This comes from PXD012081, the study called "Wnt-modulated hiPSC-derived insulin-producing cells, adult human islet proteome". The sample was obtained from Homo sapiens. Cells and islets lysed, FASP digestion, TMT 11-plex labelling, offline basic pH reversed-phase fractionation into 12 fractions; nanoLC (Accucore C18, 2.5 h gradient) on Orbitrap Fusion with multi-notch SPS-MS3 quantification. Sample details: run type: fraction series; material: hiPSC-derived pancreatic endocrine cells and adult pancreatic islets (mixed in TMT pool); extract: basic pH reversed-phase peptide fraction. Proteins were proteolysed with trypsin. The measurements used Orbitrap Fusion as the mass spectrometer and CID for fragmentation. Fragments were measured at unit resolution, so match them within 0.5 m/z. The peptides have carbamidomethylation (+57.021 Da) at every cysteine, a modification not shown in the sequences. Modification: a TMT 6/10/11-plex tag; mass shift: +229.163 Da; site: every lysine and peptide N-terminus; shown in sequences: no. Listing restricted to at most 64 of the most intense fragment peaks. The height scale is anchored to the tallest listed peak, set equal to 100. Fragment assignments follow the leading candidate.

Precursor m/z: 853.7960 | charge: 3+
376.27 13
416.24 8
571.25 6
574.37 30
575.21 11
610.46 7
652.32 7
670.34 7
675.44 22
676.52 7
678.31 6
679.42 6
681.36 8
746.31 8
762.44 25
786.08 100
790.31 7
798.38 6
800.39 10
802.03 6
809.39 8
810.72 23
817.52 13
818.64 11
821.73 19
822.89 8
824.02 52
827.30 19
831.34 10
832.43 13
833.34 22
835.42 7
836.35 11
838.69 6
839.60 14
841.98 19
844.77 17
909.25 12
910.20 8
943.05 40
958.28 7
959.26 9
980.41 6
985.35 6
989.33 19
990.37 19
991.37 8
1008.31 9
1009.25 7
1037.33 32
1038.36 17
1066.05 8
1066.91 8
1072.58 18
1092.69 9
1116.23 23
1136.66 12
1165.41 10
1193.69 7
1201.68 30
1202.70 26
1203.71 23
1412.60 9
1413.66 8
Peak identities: y11-H2O 2+ at 571.25, b10 2+ at 652.32, b4 at 678.31, y15 2+ at 786.08, b13 2+ at 809.39, b15 2+ at 909.25, y9 at 943.05, b16 2+ at 958.28, b7 at 989.33, b17 2+ at 1008.31, y20 2+ at 1066.91, y10 at 1072.58, y21 2+ at 1116.23, y13 at 1412.60, y13 M+1 at 1413.66
Top candidate: VVYSPVDGTRPSESIVVPGN[+0.9840]TR - 0.85
Error: +4.6 ppm
Bonds covered: 11 of 21
Taxon: Homo sapiens
Order taken from the database: Y3-S4, P5-D7, G8-T9, P11-S12, S14-I15, P18-R22